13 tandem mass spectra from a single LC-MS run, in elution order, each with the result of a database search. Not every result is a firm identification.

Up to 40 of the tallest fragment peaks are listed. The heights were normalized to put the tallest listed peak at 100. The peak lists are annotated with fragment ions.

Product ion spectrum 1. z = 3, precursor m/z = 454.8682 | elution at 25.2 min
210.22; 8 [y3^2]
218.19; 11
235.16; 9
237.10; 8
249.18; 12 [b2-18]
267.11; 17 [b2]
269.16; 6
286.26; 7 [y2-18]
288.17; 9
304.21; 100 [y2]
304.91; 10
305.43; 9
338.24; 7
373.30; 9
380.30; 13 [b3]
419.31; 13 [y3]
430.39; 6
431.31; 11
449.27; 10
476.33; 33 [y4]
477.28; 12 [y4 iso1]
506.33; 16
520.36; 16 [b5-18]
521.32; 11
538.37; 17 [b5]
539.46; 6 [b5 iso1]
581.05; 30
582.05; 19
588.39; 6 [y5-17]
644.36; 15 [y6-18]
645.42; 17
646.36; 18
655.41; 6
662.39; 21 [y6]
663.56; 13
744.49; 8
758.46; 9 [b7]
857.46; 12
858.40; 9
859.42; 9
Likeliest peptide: EHISAYGEGN[Deamidated]ER
Est. probability: 99%

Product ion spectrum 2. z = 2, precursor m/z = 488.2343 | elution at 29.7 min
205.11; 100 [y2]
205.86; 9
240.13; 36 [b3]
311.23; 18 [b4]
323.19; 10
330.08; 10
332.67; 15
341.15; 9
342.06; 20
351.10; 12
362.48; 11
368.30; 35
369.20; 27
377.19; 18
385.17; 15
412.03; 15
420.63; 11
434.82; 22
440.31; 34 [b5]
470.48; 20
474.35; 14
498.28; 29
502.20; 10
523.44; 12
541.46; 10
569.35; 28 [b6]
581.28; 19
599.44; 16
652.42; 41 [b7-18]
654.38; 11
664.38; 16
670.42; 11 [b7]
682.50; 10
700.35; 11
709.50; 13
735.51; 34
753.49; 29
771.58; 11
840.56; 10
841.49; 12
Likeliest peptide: APAAEETTSV
Est. probability: 99%

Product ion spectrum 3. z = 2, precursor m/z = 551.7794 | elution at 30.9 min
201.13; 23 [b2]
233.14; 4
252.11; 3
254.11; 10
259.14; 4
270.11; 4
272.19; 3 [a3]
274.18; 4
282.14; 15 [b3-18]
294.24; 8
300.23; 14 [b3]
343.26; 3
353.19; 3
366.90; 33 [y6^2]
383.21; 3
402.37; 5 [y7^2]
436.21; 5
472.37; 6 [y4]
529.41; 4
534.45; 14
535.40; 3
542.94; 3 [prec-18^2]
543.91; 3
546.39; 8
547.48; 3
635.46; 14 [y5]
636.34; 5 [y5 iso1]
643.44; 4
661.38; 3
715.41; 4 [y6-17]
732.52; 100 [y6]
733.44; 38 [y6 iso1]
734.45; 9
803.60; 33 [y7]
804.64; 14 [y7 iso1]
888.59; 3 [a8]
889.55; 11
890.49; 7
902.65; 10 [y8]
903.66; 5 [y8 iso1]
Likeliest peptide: EAVAPYERPA
Est. probability: 99%

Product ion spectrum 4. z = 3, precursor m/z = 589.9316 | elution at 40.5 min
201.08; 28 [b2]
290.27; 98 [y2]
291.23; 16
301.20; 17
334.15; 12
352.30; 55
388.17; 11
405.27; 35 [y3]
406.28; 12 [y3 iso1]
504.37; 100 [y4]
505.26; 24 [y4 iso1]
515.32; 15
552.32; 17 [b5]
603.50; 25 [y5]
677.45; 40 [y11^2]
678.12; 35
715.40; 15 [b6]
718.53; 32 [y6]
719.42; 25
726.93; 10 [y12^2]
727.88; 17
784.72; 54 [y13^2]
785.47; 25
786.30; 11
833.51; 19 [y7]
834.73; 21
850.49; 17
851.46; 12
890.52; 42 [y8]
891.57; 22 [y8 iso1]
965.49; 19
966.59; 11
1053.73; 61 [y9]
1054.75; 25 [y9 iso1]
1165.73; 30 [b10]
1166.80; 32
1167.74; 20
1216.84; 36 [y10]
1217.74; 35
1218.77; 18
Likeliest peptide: TVDVHYYGDDVVDDR
Est. probability: 99%

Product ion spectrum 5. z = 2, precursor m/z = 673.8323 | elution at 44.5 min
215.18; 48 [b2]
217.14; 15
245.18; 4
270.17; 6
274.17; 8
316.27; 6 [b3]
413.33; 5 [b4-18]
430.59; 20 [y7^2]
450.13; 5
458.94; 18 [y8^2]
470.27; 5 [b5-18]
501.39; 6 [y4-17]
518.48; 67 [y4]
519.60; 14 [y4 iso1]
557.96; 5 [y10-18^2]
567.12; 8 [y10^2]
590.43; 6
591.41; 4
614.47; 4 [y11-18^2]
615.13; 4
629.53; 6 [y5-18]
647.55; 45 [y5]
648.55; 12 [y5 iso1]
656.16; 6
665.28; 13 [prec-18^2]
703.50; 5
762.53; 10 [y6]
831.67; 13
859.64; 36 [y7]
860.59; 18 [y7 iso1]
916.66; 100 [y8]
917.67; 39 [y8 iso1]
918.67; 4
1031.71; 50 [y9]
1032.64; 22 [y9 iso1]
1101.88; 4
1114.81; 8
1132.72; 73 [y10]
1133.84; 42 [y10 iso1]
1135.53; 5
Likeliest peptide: TLTDGPDEPFVR
Est. probability: 99%

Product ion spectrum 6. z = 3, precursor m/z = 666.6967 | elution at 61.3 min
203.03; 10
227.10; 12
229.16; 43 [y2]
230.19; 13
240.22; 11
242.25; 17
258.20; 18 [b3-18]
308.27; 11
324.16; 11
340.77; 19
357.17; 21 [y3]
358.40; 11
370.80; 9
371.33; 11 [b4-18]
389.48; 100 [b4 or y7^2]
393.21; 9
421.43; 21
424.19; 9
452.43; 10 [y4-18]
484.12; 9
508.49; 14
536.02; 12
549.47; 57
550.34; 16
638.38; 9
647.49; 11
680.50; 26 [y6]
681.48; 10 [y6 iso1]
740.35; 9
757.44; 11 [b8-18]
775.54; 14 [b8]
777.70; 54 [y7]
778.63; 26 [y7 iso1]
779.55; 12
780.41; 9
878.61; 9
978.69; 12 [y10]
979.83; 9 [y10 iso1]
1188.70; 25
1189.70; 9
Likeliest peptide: TSSLIDSAASSGGSPPILKPL
Est. probability: 90%

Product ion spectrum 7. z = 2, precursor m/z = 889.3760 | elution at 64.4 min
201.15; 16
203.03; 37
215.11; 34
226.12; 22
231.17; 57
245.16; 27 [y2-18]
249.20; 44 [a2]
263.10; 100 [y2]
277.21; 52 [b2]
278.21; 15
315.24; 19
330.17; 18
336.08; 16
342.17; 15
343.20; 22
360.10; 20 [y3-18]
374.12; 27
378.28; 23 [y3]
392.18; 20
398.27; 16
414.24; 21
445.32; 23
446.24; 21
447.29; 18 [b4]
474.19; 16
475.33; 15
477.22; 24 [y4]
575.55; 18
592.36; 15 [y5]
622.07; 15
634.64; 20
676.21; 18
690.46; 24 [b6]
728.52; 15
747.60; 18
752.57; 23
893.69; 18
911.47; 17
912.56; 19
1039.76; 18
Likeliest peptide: YLIGQDGYEFDVDDE
Est. probability: 99%

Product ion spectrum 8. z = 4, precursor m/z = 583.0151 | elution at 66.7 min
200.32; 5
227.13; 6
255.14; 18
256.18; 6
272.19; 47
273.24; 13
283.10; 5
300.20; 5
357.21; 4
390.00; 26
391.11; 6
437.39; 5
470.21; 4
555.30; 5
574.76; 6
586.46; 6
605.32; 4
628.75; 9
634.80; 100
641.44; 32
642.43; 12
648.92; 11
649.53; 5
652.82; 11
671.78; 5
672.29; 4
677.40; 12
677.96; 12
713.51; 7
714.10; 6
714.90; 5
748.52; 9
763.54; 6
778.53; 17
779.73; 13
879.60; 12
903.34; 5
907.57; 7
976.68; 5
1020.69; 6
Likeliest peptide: no confident match

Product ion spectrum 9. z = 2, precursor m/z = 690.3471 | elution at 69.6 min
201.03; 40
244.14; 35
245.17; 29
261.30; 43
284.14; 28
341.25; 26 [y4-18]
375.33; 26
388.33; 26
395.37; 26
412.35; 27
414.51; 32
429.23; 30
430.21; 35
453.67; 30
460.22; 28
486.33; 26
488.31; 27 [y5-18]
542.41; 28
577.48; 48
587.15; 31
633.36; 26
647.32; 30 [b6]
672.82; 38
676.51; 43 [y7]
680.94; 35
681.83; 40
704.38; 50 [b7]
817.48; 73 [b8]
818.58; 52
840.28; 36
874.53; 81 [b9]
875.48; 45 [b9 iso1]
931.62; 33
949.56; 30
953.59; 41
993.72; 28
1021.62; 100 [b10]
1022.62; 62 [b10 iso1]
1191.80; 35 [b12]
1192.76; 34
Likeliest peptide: AVAEEM[Oxidation]GIGFLGIG
Est. probability: 70%

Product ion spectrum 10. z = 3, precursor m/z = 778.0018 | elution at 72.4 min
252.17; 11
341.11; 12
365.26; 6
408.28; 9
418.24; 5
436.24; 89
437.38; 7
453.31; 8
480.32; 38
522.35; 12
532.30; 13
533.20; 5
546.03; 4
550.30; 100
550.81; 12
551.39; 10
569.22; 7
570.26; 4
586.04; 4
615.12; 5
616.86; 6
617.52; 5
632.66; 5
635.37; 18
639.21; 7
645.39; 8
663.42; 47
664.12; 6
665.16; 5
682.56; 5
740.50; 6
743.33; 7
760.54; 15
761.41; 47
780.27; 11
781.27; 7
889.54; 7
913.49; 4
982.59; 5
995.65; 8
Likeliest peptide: unidentified

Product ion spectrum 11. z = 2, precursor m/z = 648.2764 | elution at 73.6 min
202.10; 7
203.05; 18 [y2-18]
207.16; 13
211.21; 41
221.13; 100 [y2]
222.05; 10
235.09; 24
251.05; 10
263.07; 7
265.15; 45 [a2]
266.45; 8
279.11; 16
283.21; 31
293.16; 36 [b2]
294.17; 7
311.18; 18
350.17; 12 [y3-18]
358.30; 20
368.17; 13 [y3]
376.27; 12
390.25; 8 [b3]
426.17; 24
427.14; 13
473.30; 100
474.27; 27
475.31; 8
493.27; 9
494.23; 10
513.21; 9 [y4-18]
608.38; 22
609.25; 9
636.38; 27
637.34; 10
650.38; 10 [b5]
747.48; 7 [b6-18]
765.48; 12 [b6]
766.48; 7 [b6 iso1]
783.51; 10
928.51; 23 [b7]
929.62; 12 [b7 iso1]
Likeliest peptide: YEPLFDYFSD
Est. probability: 99%

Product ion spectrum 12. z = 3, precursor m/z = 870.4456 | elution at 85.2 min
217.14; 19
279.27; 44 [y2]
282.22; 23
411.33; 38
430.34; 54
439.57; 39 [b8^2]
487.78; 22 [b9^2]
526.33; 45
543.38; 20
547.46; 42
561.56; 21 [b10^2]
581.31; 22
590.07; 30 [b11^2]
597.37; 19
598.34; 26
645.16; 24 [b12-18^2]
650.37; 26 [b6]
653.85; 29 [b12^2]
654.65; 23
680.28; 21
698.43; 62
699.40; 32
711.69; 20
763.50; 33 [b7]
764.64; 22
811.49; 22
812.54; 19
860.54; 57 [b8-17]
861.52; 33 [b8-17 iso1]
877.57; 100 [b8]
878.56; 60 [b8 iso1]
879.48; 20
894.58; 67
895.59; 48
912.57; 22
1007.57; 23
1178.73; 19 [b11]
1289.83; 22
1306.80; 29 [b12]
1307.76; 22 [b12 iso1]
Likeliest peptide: QEAHLALNPFGQIPALEDGDLTLF
Est. probability: 90%

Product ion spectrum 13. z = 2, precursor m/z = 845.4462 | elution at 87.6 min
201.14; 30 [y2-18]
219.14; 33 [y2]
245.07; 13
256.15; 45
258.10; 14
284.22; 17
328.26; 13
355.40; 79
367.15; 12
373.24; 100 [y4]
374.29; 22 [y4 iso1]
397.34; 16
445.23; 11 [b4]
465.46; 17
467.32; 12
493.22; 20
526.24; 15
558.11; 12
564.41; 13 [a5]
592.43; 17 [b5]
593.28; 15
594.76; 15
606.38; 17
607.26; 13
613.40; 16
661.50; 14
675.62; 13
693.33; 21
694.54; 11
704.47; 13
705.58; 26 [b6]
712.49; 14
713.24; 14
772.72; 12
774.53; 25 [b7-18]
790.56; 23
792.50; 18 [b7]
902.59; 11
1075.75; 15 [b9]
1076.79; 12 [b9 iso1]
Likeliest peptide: VPTFFISPWIEPGTV
Est. probability: 99%

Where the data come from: Origin (species): Arabidopsis thaliana. Sample conditions: genotype: DCS4 overexpression (Flag tag); treatment: immunoprecipitation bait DCS4 (Flag tag). The digest was prepared with trypsin. Acquisition details: instrument Orbitrap Fusion, fragmentation HCD. The fragment scans are low resolution (about ±0.5 m/z).